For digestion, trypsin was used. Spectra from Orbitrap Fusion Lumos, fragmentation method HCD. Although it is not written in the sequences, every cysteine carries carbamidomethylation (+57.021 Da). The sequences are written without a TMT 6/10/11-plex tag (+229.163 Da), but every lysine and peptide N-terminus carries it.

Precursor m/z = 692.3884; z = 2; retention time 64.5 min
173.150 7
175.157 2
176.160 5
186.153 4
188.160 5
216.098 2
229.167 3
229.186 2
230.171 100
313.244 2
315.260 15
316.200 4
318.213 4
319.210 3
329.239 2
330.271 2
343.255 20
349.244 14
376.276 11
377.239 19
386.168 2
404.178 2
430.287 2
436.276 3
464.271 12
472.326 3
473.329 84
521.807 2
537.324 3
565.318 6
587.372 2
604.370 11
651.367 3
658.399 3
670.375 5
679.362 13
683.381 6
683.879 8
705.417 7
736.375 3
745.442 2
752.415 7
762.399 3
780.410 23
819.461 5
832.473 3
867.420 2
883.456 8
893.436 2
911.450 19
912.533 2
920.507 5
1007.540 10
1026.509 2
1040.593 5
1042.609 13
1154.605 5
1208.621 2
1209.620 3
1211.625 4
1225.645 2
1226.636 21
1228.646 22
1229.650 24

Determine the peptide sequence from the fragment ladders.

Precursor: m/z 692.3884; charge: 2+; neutral mass: 1382.762 Da.

In the y series, reading runs from the C-terminus and begins at water plus a proton (19.018):
y1 376.276: +357.258 = K(+229.16)
y2 473.329: +97.053 = P
y3 604.370: +131.041 = M
y4 705.417: +101.047 = T
y5 819.461: +114.044 = N
y6 920.507: +101.046 = T
y7 1007.540: +87.033 = S
Spacing between the final y ion and MH+: 376.23 = F with the terminal +229.16

b ions: N-terminus first, starting mass one proton (1.007):
b1 377.239: +376.232 = F with the terminal +229.16
b2 464.271: +87.032 = S
b3 565.318: +101.047 = T
b4 679.362: +114.044 = N
b5 780.410: +101.048 = T
b6 911.450: +131.040 = M
MH+ less water exceeds the last b ion by 454.31, corresponding to a gap consistent with K(+229.16) + P

The assignment is FSTNTMPK, and calculation gives its mass as 1382.763 Da.

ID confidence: very strong
Peaks accounted for:
intact tag: 230.17
y2: 473.33
b5: 780.41
b6: 911.45
b1: 377.24
a1: 349.24
b4: 679.36
b2: 464.27
y3: 604.37
y1: 376.28
y7: 1007.54
a6: 883.46
prec-NH3^2: 683.88
a5: 752.42
y4: 705.42
b3: 565.32
prec-H2O^2: 683.38
y5: 819.46
y6: 920.51
a2: 436.28
a3: 537.32
b5-H2O: 762.40
a4: 651.37
b6-H2O: 893.44
STNT internal: 404.18
TN internal: 216.10
Probable second peptide in the scan: IPLSGTNPK, 2+, precursor 692.93. Ions: y3 587.37, y5 745.44, y6 832.47, b7 912.53, y8 1042.61